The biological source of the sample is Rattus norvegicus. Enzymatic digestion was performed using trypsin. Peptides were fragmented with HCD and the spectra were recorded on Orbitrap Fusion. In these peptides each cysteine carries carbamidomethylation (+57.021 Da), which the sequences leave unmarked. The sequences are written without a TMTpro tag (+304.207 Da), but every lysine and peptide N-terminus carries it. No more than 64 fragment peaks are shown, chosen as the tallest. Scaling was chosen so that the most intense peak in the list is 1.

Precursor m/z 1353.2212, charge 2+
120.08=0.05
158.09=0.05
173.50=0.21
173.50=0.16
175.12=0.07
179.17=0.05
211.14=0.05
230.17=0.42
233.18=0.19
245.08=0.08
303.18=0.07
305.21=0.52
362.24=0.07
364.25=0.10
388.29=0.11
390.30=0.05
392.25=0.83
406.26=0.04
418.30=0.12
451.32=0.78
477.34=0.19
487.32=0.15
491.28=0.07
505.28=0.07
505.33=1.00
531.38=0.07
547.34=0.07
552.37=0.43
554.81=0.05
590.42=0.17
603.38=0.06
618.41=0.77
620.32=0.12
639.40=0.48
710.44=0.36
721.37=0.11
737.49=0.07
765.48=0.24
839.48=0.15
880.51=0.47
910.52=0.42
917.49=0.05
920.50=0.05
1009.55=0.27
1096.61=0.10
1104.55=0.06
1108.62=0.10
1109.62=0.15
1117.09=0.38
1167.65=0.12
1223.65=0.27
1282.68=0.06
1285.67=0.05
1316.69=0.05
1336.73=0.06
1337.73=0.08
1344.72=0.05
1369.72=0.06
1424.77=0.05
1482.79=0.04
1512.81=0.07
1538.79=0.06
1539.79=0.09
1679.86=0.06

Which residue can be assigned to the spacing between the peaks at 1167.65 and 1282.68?
Observed difference: 115.03. Matching residue: aspartate (D). Residue mass: 115.03.

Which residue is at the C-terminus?
That is lysine (K).

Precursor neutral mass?
(m/z − 1.00728) × 2 = 2704.428 Da.

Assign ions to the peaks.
{"y1+ +K": 451.32, "y2+ +T": 552.37, "y3+ +S": 639.40, "y4+ +A": 710.44, "y5+ +E": 839.48, "y6+ +A": 910.52, "y8+ +SV": 1096.61, "y9+ +A": 1167.65, "y10+ +D": 1282.68, "y11+ +S": 1369.72, "y12+ +L": 1482.79, "b1+ +S": 392.25, "b2+ +L": 505.33, "b3+ +I": 618.41, "b4+ +F": 765.48, "b5+ +D": 880.51, "b6+ +E": 1009.55, "b7+ +V": 1108.62, "b8+ +D": 1223.65, "b9+ +L": 1336.73, "b11+ +SD": 1538.79, "y14-NH3+": 1679.86, "b2-H2O+": 487.32, "a1+": 364.25, "a2+": 477.34, "a3+": 590.42, "a4+": 737.49, "p-NH3++": 1344.72, "internal DE": 245.08, "immonium F": 120.08, "tag ion": 305.21, "b9+ iso1": 1337.73, "b11+ iso1": 1539.79}

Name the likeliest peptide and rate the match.
- SLIFDEVDLSDASVAEASTK - 0.99

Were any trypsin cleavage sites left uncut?
Zero.

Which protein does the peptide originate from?
Diacylglycerol kinase (Dgkh, D3ZSZ6), residues 293 to 312.

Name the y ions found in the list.
y1, y2, y3, y4, y5, y6, y8, y9, y10, y11 and y12.

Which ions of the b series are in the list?
b1, b2, b3, b4, b5, b6, b7, b8, b9 and b11.